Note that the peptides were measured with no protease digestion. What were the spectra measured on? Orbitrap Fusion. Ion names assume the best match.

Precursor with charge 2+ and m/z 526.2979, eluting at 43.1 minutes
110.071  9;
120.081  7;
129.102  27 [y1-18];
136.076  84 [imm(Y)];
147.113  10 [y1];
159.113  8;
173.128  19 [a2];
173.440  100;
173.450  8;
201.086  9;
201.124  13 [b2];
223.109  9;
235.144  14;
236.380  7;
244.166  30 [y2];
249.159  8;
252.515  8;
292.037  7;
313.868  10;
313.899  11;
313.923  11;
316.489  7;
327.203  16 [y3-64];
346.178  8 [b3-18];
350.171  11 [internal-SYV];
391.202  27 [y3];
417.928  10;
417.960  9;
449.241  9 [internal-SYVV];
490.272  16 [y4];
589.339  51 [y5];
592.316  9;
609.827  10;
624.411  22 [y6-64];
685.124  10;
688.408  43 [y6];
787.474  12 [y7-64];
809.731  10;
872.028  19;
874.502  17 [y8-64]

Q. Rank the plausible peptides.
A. ISYVVVM[Oxidation]PK (0.99)